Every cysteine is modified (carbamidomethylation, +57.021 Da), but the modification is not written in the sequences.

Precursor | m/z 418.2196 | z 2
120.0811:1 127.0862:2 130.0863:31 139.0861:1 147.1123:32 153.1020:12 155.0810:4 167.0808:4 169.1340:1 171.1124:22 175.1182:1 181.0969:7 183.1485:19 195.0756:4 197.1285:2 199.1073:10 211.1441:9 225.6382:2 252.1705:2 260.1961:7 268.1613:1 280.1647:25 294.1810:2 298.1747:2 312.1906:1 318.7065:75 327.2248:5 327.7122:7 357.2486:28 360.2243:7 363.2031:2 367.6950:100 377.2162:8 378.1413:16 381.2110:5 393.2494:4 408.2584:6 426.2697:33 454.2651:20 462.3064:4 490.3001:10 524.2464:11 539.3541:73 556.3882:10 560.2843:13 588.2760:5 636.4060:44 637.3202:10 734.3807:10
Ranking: {"TPIS(+79.97)PLK": "95%"}
Mods: phosphorylation on S4 | Monoisotopic mass: 834.4252 Da | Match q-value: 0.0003 | Residues the ladder does not order: none
Fragment ions: y1-NH3 at 130.0863, y1 at 147.1123, a2 at 171.1124, b2-H2O at 181.0969, int(PI-CO) at 183.1485, b2 at 199.1073, int(PI) at 211.1441, y2 at 260.1961, b3-H2O at 294.1810, b3 at 312.1906, y6-H3PO4++ at 318.7065, y3 at 357.2486, y6++ at 367.6950, int(PIS(+79.97)) at 378.1413, b4-H3PO4 at 381.2110, y4-H3PO4 at 426.2697, y4 at 524.2464, y5-H3PO4 at 539.3541, int(PIS(+79.97)PL) at 588.2760, y6-H3PO4 at 636.4060, y6 at 734.3807

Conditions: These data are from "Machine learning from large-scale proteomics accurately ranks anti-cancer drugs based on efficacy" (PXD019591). Sampled organism(s): Homo sapiens. Recorded for this sample: material: cancer cell line. The digestion used trypsin. Source instrument: Q Exactive Plus.